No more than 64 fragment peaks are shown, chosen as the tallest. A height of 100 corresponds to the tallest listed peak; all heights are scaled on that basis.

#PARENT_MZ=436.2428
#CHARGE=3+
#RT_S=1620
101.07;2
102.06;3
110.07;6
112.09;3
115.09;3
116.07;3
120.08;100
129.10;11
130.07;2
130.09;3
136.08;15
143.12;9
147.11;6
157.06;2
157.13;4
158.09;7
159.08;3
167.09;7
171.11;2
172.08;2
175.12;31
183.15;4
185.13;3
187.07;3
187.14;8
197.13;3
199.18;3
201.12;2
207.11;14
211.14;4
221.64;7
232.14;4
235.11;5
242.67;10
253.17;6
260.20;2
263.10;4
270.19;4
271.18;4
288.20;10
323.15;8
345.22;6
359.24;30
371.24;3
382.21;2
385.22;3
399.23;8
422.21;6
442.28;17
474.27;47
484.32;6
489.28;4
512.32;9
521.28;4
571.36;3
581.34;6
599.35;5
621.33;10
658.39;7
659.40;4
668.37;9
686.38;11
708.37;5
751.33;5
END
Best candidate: LRELSSFDALR [confident, 99%]
Monoisotopic mass: 1305.7041 Da
Matched intensity: 68%
Backbone bonds with an ion: 9 of 10
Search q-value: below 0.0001
Protein's organism: Aliivibrio salmonicida
Order taken from the database: L1-R2
Interpreted peaks:
| m/z | ion |
|---|---|
| 102.06 | Imm-E |
| 112.09 | Imm-R-NH3 |
| 120.08 | Imm-F |
| 157.13 | int(AL-CO) |
| 158.09 | y1-NH3 |
| 159.08 | int(DA-CO) |
| 175.12 | y1 |
| 185.13 | int(AL) |
| 187.07 | int(DA) |
| 201.12 | int(LS) |
| 207.11 | int(SF-CO) |
| 235.11 | int(SF) |
| 253.17 | b2-NH3 |
| 263.10 | int(FD) |
| 270.19 | b2 |
| 271.18 | y2-NH3 |
| 288.20 | y2 |
| 359.24 | y3 |
| 371.24 | a3 |
| 382.21 | b3-NH3 |
| 399.23 | b3 |
| 474.27 | y4 |
| 484.32 | a4 |
| 512.32 | b4 |
| 571.36 | a5 |
| 581.34 | b5-H2O |
| 599.35 | b5 |
| 621.33 | y5 |
| 658.39 | a6 |
| 668.37 | b6-H2O |
| 686.38 | b6 |
| 708.37 | y6 |

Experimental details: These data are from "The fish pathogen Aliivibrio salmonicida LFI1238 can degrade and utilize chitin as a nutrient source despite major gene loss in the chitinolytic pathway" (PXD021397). Biological source: Aliivibrio salmonicida LFI1238. The proteins had been digested by trypsin. Run on Q Exactive, fragmented with HCD.